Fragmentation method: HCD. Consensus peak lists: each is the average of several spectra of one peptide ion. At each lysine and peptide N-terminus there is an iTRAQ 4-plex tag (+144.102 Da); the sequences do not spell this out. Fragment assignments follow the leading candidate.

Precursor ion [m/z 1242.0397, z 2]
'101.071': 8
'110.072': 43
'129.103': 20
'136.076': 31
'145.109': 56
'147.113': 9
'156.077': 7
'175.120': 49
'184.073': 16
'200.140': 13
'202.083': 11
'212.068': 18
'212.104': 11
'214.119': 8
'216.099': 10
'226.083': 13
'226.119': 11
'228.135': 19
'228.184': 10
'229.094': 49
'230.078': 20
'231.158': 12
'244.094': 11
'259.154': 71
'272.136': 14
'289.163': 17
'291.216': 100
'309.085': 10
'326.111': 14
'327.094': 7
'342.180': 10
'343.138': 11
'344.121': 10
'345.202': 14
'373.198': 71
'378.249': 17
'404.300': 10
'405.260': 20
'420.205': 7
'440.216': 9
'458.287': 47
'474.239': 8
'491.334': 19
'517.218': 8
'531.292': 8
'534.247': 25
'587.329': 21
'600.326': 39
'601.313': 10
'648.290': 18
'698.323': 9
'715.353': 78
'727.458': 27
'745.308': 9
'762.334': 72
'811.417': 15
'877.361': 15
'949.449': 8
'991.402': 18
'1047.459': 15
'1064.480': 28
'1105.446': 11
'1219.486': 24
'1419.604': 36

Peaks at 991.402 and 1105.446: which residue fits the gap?
Measured gap 114.044 versus residue mass 114.043: a match to asparagine (N).

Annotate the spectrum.
175.120 -> y1 | 289.163 -> y2 | 420.205 -> y3 | 534.247 -> y4 | 648.290 -> y5 | 762.334 -> y6 | 877.361 -> y7 | 991.402 -> y8 | 1105.446 -> y9 | 1219.486 -> y10 | 1419.604 -> y12 | 259.154 -> b1 | 373.198 -> b2 | 600.326 -> b4 | 715.353 -> b5 | 949.449 -> b7 | 1064.480 -> b8 | 272.136 -> y2-NH3 | 517.218 -> y4-NH3 | 745.308 -> y6-NH3 | 698.323 -> b5-NH3 | 1047.459 -> b8-NH3 | 231.158 -> a1 | 345.202 -> a2 | 458.287 -> a3 | 200.140 -> int NL-CO | 202.083 -> int ND-CO | 228.135 -> int NL | 229.094 -> int NN | 230.078 -> int ND | 342.180 -> int NLN | 343.138 -> int NNN | 344.121 -> int NND | 145.109 -> intact tag

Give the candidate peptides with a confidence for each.
* NNLNDSFDSLNNNDNNNMNR, probability 0.99

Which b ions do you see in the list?
b1, b2, b4, b5, b7 and b8.

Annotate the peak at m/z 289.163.
At m/z 289.163 the ion is y2, which denotes the last 2 residues (NR), charge 1+.

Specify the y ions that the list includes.
y1, y2, y3, y4, y5, y6, y7, y8, y9, y10 and y12.